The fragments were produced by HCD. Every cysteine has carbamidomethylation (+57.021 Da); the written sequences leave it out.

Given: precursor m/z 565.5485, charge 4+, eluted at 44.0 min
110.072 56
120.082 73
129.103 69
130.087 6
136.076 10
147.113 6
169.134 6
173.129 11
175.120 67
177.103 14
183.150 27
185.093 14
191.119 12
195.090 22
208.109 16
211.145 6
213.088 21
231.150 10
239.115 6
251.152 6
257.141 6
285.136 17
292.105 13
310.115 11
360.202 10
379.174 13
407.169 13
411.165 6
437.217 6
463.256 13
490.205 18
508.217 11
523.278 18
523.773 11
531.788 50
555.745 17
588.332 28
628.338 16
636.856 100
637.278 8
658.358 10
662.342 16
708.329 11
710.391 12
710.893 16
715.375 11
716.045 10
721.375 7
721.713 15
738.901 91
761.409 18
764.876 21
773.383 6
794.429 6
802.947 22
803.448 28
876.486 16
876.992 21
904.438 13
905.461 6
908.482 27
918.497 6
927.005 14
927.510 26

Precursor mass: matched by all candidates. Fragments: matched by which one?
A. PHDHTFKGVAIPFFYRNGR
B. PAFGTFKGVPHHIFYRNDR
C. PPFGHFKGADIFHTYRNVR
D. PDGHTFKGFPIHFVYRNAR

D - PDGHTFKGFPIHFVYRNAR. The b and y ions that match come to 2 for A, 2 for B, 2 for C and 15 for D.

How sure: confident
Identified fragments: 110.07 H immonium; 120.08 F immonium; 136.08 Y immonium; 175.12 y1; 183.15 internal PI-28; 185.09 a2; 195.09 internal GH; 211.15 internal PI; 213.09 b2; 239.12 internal HT; 251.15 internal IH; 257.14 internal HF-28; 285.14 internal HF; 310.12 internal DGH; 360.20 y3; 379.17 a4; 407.17 b4; 411.17 internal DGHT; 463.26 y7^2; 490.21 b5-18; 508.22 b5; 523.28 y8-17^2; 531.79 y8^2; 588.33 y9^2; 628.34 y10-17^2; 636.86 y10^2; 637.28 b6-18; 662.34 y5-17; 710.39 y11^2; 710.89 y11^2 13C; 721.38 y18^3; 721.71 y18^3 13C; 738.90 y12^2; 761.41 y6-17; 794.43 y13-17^2; 802.95 y13^2; 803.45 y13^2 13C; 876.49 y14^2; 876.99 y14^2 13C; 908.48 y7-17; 918.50 y15-17^2; 927.01 y15^2; 927.51 y15^2 13C